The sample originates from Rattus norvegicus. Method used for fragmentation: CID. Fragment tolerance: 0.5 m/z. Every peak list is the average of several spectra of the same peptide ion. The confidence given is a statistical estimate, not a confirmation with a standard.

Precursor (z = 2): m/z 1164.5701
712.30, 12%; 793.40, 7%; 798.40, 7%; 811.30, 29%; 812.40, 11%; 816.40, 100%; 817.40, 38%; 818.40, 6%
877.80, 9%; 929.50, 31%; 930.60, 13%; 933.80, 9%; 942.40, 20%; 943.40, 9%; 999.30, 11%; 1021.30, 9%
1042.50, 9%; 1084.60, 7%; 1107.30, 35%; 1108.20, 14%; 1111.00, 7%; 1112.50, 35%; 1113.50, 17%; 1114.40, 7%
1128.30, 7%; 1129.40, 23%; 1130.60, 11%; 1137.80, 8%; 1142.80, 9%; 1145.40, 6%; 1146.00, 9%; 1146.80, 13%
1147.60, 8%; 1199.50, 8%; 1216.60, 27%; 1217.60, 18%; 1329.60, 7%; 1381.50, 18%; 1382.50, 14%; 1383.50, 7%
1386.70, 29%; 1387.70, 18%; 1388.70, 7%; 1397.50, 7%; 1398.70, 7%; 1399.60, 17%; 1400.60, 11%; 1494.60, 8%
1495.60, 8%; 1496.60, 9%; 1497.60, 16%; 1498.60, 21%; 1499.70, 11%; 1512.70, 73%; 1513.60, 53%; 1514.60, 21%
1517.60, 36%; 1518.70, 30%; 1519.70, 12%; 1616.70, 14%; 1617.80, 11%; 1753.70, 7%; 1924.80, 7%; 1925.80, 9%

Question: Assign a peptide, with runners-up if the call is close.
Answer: {"DGDTWHVMGLSSLLPSLDAWK": "near certain"}

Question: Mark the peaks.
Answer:
712.30	b6
793.40	b7-H2O
798.40	y7-H2O
811.30	b7
812.40	b7 M+1
816.40	y7
817.40	y7 M+1
929.50	y8
930.60	y8 M+1
942.40	b8
943.40	b8 M+1
999.30	b9
1021.30	y18^2
1042.50	y9
1084.60	a10
1107.30	y20^2
1112.50	b10
1113.50	b10 M+1
1199.50	b11
1216.60	y11
1217.60	y11 M+1
1329.60	y12
1381.50	b13-H2O
1382.50	b13-H2O M+1
1386.70	y13
1387.70	y13 M+1
1399.60	b13
1400.60	b13 M+1
1494.60	b14-H2O
1495.60	b14-H2O M+1
1512.70	b14
1513.60	b14 M+1
1517.60	y14
1518.70	y14 M+1
1616.70	y15
1617.80	y15 M+1
1924.80	b18
1925.80	b18 M+1

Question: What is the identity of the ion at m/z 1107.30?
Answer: You are looking at y20^2 at m/z 1107.30, which corresponds to the last 20 residues (GDTWHVMGLSSLLPSLDAWK), charge 2+.

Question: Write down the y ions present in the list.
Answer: y7, y8, y9, y11, y12, y13, y14, y15, y18 and y20.

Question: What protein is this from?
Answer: D-3-phosphoglycerate dehydrogenase (Phgdh, O08651), residues 502 to 522.